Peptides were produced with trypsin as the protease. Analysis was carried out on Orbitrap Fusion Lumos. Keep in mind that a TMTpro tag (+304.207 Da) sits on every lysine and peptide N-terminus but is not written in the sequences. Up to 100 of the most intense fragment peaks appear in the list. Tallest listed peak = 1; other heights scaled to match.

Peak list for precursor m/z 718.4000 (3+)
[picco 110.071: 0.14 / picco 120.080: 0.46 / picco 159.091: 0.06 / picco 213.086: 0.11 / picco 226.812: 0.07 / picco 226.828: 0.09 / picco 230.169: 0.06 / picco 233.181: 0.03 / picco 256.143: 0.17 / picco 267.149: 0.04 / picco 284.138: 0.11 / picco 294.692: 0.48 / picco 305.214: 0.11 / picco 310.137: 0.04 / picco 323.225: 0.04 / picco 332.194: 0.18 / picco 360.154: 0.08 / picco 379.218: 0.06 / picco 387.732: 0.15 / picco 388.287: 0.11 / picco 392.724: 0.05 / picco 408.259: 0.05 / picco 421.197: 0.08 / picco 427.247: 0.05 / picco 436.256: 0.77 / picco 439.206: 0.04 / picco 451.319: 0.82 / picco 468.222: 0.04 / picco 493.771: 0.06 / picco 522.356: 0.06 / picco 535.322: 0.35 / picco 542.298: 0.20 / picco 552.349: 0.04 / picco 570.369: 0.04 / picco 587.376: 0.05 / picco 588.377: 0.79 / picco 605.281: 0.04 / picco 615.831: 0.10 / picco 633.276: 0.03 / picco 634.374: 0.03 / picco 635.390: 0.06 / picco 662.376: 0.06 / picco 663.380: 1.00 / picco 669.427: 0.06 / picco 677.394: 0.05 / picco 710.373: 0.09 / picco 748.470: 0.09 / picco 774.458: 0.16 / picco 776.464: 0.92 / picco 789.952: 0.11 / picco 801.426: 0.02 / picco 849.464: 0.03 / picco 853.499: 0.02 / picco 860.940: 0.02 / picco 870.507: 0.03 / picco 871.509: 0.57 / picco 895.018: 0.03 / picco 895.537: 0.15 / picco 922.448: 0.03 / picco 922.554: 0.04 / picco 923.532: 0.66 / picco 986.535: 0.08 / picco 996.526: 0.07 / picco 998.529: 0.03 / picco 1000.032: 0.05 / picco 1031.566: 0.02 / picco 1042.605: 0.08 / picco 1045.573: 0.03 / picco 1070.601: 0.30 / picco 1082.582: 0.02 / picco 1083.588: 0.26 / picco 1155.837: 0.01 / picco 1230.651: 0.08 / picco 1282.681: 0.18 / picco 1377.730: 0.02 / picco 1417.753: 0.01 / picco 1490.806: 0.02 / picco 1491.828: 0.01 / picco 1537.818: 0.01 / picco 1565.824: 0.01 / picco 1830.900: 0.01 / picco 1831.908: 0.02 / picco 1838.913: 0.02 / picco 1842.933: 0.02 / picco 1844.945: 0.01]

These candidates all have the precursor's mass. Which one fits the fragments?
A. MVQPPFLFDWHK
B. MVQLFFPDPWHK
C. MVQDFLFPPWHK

B, MVQLFFPDPWHK. Matching the b and y ions to the spectrum gives 10 for A, 22 for B and 12 for C.

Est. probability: 99%
Peak annotations: 110.071 -> immonium H | 120.080 -> immonium F | 159.091 -> immonium W | 213.086 -> int PD | 256.143 -> int PW-CO | 284.138 -> int PW | 294.692 -> y2^2+ | 305.214 -> intact tag | 310.137 -> int PDP | 360.154 -> int FPD | 379.218 -> y3-NH3^2+ | 387.732 -> y3^2+ | 408.259 -> a1 | 421.197 -> int PWH | 436.256 -> b1 | 451.319 -> y1 | 493.771 -> y5^2+ | 535.322 -> b2 | 542.298 -> y6^2+ | 570.369 -> y2-H2O | 588.377 -> y2 | 615.831 -> y7^2+ | 633.276 -> int PDPWH | 635.390 -> a3 | 663.380 -> b3 | 748.470 -> a4 | 774.458 -> y3 | 776.464 -> b4 | 801.426 -> y10-NH3^2+ | 853.499 -> y4-H2O | 871.509 -> y4 | 895.537 -> a5 | 923.532 -> b5 | 986.535 -> y5 | 1042.605 -> a6 | 1070.601 -> b6 | 1083.588 -> y6 | 1230.651 -> y7 | 1282.681 -> b8 | 1377.730 -> y8 | 1490.806 -> y9 | 1537.818 -> a10 | 1565.824 -> b10